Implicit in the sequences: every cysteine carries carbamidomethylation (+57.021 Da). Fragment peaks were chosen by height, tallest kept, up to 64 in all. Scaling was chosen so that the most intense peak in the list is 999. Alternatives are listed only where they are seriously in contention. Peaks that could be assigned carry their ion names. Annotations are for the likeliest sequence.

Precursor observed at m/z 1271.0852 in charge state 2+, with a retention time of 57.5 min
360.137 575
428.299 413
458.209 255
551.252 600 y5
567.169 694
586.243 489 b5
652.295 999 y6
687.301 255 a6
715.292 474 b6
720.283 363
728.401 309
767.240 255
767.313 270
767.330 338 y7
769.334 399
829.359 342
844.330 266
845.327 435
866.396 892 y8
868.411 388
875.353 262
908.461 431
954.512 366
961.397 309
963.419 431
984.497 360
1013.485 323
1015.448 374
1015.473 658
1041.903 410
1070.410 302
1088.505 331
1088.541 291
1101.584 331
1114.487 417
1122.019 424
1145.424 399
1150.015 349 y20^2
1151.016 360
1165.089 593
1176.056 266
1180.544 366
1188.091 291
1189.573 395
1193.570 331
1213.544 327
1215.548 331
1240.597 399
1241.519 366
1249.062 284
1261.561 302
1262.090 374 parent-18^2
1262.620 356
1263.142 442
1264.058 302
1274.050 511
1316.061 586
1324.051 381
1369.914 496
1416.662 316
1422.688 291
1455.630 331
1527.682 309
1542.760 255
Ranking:
1. IENNDEIEGWNITFVDTGMESK	90%
Elemental formula: C109H165N27O41S; Monoisotopic mass: 2540.1377 Da; Explained intensity: 19%; Backbone bonds with an ion: 7 of 21; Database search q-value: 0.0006; From protein: Bifunctional protein GlmU (NEF87_004331, A0ABY6HZN9); Taxon: Candidatus Lokiarchaeum

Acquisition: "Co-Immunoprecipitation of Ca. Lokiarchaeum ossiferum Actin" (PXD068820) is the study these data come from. Origin (species): Candidatus Lokiarchaeum ossiferum. Recorded for this sample: material: formaldehyde-crosslinked cell lysate; treatment: IgG beads (control); extract: immunoprecipitation, on-bead digest. Proteins were cut into peptides with trypsin. MS used: timsTOF HT.